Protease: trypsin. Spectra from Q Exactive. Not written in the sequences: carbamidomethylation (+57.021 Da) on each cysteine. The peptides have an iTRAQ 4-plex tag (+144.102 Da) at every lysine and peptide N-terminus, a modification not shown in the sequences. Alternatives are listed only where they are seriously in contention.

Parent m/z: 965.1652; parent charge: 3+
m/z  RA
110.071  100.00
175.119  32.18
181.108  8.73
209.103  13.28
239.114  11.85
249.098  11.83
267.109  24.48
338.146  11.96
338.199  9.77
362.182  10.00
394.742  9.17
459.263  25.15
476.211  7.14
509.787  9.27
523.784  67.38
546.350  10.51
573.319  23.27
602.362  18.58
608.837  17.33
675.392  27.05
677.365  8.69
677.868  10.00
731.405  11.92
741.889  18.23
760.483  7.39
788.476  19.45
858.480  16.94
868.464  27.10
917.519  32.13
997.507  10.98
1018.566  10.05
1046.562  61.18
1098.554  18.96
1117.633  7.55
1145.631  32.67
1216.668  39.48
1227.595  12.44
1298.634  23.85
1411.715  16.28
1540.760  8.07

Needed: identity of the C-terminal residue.
Residue: arginine (R).

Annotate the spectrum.
mz,ion
175.12,y1 +R
602.36,y5
731.41,y6 +E
868.46,y7 +H
997.51,y8 +E
1098.55,y9 +T
1227.60,y10 +E
1298.63,y11 +A
1411.72,y12 +L
1540.76,y13 +E
546.35,b2 +KE
675.39,b3 +E
338.20,b3(2+)
788.48,b4 +L
394.74,b4(2+)
917.52,b5 +E
459.26,b5(2+)
1046.56,b6 +E
523.78,b6(2+)
1145.63,b7 +V
573.32,b7(2+)
1216.67,b8 +A
608.84,b8(2+)
677.37,b9(2+) +H
741.89,b10(2+) +E
760.48,a4
1018.57,a6
1117.63,a7
181.11,internal-AH-28
209.10,internal-AH
239.11,internal-HE-28
249.10,internal-HE-18
267.11,internal-HE
338.15,internal-AHE
110.07,imm. H
677.87,b9(2+) isotope

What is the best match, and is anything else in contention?
KEELEEVAHELAETEHENTVLR - 99%

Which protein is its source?
Outer dense fiber protein 2 (Odf2, A3KGV1), residues 159 to 180 (other genes whose proteins hold it: 2).

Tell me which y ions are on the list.
y1, y5, y6, y7, y8, y9, y10, y11, y12 and y13.

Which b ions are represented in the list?
b2, b3, b4, b5, b6, b7, b8, b9 and b10.